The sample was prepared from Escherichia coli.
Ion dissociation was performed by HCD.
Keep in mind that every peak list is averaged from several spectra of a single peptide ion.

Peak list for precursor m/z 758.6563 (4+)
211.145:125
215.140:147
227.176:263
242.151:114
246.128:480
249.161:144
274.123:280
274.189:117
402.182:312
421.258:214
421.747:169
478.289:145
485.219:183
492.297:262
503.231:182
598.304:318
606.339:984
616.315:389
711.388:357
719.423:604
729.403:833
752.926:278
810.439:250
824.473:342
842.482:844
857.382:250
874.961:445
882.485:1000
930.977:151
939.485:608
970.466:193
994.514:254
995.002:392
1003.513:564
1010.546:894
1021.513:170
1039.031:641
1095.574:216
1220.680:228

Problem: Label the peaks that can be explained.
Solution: 274.189 [y2] | 421.258 [y3] | 492.297 [y4] | 606.339 [y5] | 719.423 [y6] | 882.485 [y7] | 1010.546 [y8] | 1220.680 [y10] | 752.926 [y12^2] | 810.439 [y13^2] | 874.961 [y14^2] | 939.485 [y15^2] | 1003.513 [y16^2] | 1039.031 [y17^2] | 1095.574 [y18^2] | 274.123 [b2] | 402.182 [b3] | 503.231 [b4] | 616.315 [b5] | 729.403 [b6] | 842.482 [b7] | 930.977 [y15-NH3^2] | 994.514 [y16-H2O^2] | 995.002 [y16-NH3^2] | 485.219 [b4-H2O] | 598.304 [b5-H2O] | 711.388 [b6-H2O] | 824.473 [b7-H2O] | 246.128 [a2] | 211.145 [int PL] | 215.140 [int TL] | 227.176 [int LL] | 242.151 [int LQ]

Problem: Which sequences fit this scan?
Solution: C[Carbamidomethyl]LQTLLLLAQEEDRQPLQYLNAFVR
P(correct): 0.99

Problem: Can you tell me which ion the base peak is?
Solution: m/z 882.485 = y7; the last 7 residues (YLNAFVR), charge 1+.

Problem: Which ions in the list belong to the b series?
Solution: b2, b3, b4, b5, b6 and b7.

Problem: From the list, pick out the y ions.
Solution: y2, y3, y4, y5, y6, y7, y8, y10, y12, y13, y14, y15, y16, y17 and y18.

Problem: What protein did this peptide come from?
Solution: Ribosomal protein S12 methylthiotransferase accessory factor YcaO (ycaO, P75838), residues 506 to 530.